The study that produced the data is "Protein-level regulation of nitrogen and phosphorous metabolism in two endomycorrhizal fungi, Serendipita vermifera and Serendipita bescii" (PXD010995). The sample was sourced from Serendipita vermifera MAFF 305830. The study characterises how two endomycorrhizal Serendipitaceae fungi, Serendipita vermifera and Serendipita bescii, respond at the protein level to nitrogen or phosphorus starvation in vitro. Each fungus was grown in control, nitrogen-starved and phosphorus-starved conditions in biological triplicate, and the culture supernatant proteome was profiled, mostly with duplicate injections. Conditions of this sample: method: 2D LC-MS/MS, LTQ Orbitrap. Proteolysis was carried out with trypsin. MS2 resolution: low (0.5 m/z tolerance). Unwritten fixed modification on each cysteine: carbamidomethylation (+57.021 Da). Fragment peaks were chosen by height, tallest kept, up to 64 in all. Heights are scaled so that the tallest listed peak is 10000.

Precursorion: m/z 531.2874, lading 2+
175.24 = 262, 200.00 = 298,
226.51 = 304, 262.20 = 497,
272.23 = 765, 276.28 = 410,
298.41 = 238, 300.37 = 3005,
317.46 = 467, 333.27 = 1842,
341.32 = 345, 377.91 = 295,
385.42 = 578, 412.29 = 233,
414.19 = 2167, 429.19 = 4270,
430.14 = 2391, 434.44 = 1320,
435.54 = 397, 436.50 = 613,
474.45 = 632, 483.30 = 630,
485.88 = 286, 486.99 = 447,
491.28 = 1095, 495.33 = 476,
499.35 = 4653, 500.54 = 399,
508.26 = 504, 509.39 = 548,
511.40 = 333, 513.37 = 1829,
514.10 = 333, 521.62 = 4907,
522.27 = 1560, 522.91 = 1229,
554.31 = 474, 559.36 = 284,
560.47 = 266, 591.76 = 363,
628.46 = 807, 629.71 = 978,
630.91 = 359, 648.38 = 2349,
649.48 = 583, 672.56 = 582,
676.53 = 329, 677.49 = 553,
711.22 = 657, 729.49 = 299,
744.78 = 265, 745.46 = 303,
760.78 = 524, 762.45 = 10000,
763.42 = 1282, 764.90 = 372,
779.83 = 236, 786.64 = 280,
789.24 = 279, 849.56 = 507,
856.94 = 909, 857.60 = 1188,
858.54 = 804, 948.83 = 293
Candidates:
  LWNITTGTR	99%
Calculated monoisotopic mass: 1060.5665 Da; Mass error: -5.9 ppm; Explained intensity: 42%; Bonds covered: 6 of 8; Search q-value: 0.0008; Source protein: Glycoside hydrolase family 32 protein (M408DRAFT_119217, A0A0C2WTK1); Species: Serendipita vermifera; Order not shown by the fragments: L1-W2, I4-T5
Fragment assignments:
175.24	y(1)
272.23	a(2)
276.28	y(2)
300.37	b(2)
333.27	y(3)
414.19	b(3)
434.44	y(4)
435.54	y(4) 13C
509.39	b(4)-H2O
522.27	precursor-H2O²⁺
628.46	b(5)
648.38	y(6)
649.48	y(6) 13C
729.49	b(6)
745.46	y(7)-NH3
762.45	y(7)
763.42	y(7) 13C
786.64	b(7)